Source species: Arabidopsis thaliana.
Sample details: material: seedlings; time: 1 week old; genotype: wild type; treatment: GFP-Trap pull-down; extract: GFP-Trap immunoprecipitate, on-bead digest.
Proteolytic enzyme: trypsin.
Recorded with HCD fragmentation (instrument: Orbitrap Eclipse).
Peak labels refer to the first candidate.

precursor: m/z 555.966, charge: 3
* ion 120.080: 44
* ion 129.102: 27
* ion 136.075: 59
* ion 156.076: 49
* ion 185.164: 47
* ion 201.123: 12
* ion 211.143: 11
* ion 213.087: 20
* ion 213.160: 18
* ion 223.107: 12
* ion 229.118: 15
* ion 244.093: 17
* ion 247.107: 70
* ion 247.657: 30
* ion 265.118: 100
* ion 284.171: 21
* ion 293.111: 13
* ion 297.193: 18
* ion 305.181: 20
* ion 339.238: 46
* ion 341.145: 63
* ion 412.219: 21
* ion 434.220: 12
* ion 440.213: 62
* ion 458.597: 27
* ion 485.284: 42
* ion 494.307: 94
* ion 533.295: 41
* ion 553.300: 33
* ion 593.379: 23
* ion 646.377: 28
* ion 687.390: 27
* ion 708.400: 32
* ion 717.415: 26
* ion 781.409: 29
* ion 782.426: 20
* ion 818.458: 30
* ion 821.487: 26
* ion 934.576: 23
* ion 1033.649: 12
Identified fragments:
- a2+, 265.118
- y4+, 494.307
- internal PDQ, 341.145
- internal PDQV, 440.213
- imm Y, 136.075
- y1+, 156.076
- internal PLK, 339.238
- internal PDQVI, 553.300
- y6+, 708.400
- y4++, 247.657
- y12++, 687.390
- y12+++, 458.597
- y7+, 821.487
- y8+, 934.576
- y5+, 593.379
- y2+, 284.171
- y5++, 297.193
- b2+, 293.111
- y9+, 1033.649
Rank 1: EYPDQVILDVPLKH
How sure: confident, 99%
PTMs: none
Elemental formula: C77H120N18O23
Cleavages seen: 9 of 13
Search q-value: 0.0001
Observed mass: 1664.876 Da
Order not shown by the fragments: E1-Y2, P3-Q5, P11-L12